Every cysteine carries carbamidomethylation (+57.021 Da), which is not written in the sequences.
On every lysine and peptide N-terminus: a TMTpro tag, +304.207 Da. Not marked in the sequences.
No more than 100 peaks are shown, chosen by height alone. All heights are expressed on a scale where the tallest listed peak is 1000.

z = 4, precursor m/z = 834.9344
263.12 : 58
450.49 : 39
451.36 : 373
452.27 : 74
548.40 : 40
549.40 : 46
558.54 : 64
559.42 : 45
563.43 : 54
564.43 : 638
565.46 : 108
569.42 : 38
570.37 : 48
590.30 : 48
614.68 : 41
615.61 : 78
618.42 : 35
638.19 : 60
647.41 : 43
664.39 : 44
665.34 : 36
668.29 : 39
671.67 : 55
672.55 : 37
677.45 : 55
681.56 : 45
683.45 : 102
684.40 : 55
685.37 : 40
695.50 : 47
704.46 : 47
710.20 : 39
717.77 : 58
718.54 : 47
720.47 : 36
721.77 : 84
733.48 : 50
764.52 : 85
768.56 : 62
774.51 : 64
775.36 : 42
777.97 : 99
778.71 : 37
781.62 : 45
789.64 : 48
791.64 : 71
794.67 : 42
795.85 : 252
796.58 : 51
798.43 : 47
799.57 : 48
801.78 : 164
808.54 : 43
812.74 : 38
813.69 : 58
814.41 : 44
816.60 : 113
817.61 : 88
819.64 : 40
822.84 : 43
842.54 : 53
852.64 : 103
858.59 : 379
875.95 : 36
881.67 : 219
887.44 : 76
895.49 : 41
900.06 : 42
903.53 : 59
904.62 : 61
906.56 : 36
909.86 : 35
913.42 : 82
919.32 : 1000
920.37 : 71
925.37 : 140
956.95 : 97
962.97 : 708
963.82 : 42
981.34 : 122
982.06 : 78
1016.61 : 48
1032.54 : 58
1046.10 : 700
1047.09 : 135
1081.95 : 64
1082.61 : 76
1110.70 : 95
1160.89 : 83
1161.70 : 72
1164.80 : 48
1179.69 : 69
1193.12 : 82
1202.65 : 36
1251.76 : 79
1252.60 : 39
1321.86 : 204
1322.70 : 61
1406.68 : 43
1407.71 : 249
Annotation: 451.36 (y1) | 452.27 (y1 isotope) | 564.43 (y2) | 565.46 (y2 isotope) | 677.45 (y3) | 721.77 (b10 2+) | 764.52 (y4) | 777.97 (b11 2+) | 842.54 (b12 2+) | 881.67 (b5) | 900.06 (b13 2+) | 981.34 (b14 2+) | 1046.10 (b15 2+) | 1193.12 (b18-H2O 2+) | 1251.76 (b19 2+) | 1321.86 (b21-H2O 2+)
First choice: AAYDREESTNLEDYEPNTVASLLK
Conf.: 0.99
Chemical formula: C133[13C]14H232N32[15N]4O51 | Monoisotopic mass: 3335.7018 Da | Error: +2.0 ppm | Cleavages seen: 12 of 23 | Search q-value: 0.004 | Protein match: RalA-binding protein 1 (RALBP1, Q15311) | Location: 245-268 | Organism: Homo sapiens | Measured neutral mass: 3335.708 Da | Order taken from the database: A1-R5, E6-N10, P16-V19

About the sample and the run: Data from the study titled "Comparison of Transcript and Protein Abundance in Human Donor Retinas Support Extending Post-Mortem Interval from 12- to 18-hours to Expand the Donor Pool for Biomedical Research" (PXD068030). This one is from Homo sapiens. Recorded for this sample: material: retina (macular punch inferior to fovea); mixed in multiplex: post-mortem interval 12 h and 18 h, 7 donors; fraction: high pH fraction 23% acetonitrile. Enzyme: trypsin. Run on Orbitrap Eclipse, fragmented with CID. MS2 resolution: low (0.5 m/z tolerance).